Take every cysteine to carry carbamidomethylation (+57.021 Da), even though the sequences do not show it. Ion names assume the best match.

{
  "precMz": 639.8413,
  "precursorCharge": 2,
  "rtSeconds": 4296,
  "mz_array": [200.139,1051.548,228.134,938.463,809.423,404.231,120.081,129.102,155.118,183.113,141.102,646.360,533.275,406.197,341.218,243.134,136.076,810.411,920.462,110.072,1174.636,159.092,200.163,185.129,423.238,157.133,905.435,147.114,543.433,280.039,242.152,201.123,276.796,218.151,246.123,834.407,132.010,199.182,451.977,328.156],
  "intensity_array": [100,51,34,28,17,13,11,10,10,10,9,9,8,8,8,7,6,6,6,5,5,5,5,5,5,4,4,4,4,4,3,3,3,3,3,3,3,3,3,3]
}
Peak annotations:
  129.10 y1-H2O
  136.08 imm(Y)
  147.11 y1
  159.09 imm(W)
  200.14 a2
  201.12 y2-NH3
  218.15 y2
  228.13 b2
  243.13 int(LE)
  341.22 b3
  404.23 y3
  406.20 int(LEY)
  533.28 y4
  646.36 y5
  809.42 y6
  920.46 y7-H2O
  938.46 y7
  1051.55 y8
Putative IDs:
- NILEYLEWAK (confidence 0.99)
Theoretical neutral mass: 1277.6656 Da; Explained intensity: 74%; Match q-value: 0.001; From protein: Serine/threonine-protein kinase MRCK alpha (CDC42BPA, Q5VT25); Organism: Homo sapiens

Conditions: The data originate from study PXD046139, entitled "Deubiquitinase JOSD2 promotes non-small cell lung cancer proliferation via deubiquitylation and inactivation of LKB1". Sample from Homo sapiens. Recorded for this sample: material: cell lysate affinity pull-down. Digested with trypsin. Acquisition details: instrument Q Exactive Plus, fragmentation HCD.